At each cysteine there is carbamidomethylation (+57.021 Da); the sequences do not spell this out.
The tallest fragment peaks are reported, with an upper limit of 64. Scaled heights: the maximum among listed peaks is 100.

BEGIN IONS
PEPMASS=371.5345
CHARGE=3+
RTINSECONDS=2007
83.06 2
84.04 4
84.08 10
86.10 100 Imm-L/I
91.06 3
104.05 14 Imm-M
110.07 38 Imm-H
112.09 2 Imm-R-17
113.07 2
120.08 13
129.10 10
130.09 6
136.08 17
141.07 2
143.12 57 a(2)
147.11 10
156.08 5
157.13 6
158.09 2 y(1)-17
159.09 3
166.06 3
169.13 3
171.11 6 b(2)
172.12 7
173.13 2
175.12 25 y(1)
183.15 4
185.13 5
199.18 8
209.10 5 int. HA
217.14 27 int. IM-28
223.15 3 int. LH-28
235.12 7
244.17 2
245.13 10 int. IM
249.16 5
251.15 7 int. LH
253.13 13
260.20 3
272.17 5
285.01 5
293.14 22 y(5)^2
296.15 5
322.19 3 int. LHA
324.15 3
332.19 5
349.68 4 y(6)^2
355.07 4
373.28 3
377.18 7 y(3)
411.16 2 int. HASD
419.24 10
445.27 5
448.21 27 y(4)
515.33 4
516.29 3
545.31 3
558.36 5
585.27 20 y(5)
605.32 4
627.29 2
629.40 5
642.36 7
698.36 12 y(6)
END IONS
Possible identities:
#1 GIMLLHASDR | 99%
Mods: none; Molecular formula: C47H81N15O14S; Error: +0.8 ppm; Bond coverage: 6 of 9; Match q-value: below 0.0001; Residues whose order the peaks leave open: G1-I2, M3-L4, S8-D9

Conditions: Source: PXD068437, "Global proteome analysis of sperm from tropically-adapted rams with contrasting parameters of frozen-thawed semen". Sampled organism(s): Ovis aries. The proteins were cleaved with trypsin. Note that the instrument was Q Exactive Plus.